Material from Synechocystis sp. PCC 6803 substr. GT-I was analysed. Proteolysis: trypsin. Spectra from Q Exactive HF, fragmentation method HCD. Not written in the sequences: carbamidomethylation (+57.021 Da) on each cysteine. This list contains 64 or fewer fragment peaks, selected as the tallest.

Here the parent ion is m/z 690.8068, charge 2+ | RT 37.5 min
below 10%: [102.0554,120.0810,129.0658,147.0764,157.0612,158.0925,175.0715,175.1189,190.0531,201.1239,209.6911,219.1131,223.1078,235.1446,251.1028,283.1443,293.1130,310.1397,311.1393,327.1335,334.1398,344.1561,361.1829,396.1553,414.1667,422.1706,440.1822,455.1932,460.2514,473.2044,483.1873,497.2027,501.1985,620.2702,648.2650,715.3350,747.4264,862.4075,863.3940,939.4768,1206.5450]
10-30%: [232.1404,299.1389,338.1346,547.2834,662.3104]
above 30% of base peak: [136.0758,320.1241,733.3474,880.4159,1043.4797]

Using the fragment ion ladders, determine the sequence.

The precursor ion (m/z 690.8068, charge 2+) has a neutral mass of 1379.599 Da.

The y ions, taken from the C-terminus, build up from water plus a proton (19.018):
y1 175.1189: +156.1011 = R
y2 232.1404: +57.0215 = G
y3 361.1829: +129.0425 = E
y4 460.2514: +99.0685 = V
y5 547.2834: +87.0320 = S
y6 662.3104: +115.0270 = D
y7 733.3474: +71.0370 = A
y8 880.4159: +147.0685 = F
y9 1043.4797: +163.0638 = Y
y10 1206.5450: +163.0653 = Y
Whole peptide (MH+) minus the last y ion: 174.06 = perhaps S + S

In the b series, reading runs from the N-terminus and begins at a proton (1.007):
b2 175.0715: +174.0642 = perhaps S + S
b3 338.1346: +163.0631 = Y
b4 501.1985: +163.0639 = Y
b5 648.2650: +147.0665 = F

Putting the steps together: <174.0642>YYFADSVEGR. This is not a full sequence.

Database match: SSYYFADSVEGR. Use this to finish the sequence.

SS accounts for the 174.0642 gap (calc. 174.064).
Peptide mass: 1379.599 Da (calculated).

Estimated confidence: 99%
Fragment ions: {"136.0758": "immonium Y", "880.4159": "y8", "733.3474": "y7", "320.1241": "b3-H2O", "1043.4797": "y9", "662.3104": "y6", "547.2834": "y5", "338.1346": "b3", "299.1389": "internal YY-CO", "232.1404": "y2", "327.1335": "internal YY", "283.1443": "internal YF-CO", "361.1829": "y3", "175.0715": "b2", "1206.5450": "y10", "147.0764": "a2", "473.2044": "a4", "120.0810": "immonium F", "311.1393": "internal YF", "175.1189": "y1", "460.2514": "y4", "501.1985": "b4", "223.1078": "internal SY-CO", "251.1028": "internal SY", "483.1873": "b4-H2O", "344.1561": "y3-NH3", "862.4075": "y8-H2O", "620.2702": "a5", "310.1397": "a3", "715.3350": "y7-H2O", "396.1553": "internal SYY-H2O", "414.1667": "internal SYY", "334.1398": "internal FAD", "863.3940": "y8-NH3", "157.0612": "b2-H2O", "158.0925": "y1-NH3", "102.0554": "immonium E", "219.1131": "internal FA", "648.2650": "b5", "497.2027": "internal YFAD"}